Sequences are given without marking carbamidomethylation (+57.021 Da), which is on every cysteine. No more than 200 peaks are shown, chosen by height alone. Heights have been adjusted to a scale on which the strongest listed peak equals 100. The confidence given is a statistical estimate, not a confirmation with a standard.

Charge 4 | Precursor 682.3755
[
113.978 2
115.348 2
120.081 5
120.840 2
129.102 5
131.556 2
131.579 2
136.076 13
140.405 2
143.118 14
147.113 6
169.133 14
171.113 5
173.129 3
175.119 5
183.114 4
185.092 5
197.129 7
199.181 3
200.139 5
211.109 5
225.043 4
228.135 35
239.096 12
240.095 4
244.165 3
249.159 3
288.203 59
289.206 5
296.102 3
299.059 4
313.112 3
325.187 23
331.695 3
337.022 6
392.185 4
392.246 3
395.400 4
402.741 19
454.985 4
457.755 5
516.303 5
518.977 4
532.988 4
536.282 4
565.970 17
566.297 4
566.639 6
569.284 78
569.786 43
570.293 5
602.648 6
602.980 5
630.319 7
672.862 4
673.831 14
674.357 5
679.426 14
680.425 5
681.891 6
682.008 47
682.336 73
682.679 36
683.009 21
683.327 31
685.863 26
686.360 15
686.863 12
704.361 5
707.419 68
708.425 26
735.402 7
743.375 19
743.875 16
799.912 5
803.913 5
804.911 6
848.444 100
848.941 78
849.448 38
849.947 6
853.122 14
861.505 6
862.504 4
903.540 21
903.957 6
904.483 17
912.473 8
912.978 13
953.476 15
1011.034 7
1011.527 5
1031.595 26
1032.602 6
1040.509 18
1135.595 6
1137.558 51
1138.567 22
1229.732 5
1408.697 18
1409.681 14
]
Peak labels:
120.081	immonium F
143.118	a2
169.133	PV-CO internal
171.113	b2
175.119	y1
197.129	PV internal
200.139	VQ-CO internal
228.135	VQ internal
288.203	y2
289.206	y2 M+1
325.187	PVQ internal
402.741	b8²⁺
516.303	b10²⁺
565.970	y15³⁺
630.319	y5-NH3
679.426	a7
680.425	a7 M+1
685.863	y12²⁺
686.360	y12²⁺ M+1
686.863	y12²⁺ M+2
707.419	b7
708.425	b7 M+1
743.375	y13²⁺
743.875	y13²⁺ M+1
799.912	y14²⁺
848.444	y15²⁺
848.941	y15²⁺ M+1
849.448	y15²⁺ M+2
849.947	y15²⁺ M+3
903.540	b9
903.957	y16-NH3²⁺
912.473	y16²⁺
912.978	y16²⁺ M+1
1031.595	b10
1032.602	b10 M+1
Proposed sequence: AVSRPPVPVQPLDAEVPNRGPFDLR (99%)
Mods: none | Elemental formula: C122H196N36O35 | Mass error: +2.4 ppm | Intensity explained: 50% | Protein match: Transmembrane protein 223 (TMEM223, A0PJW6) | Neutral mass: 2725.473 Da

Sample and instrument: Species of origin: Homo sapiens. Peptide fragmentation: HCD.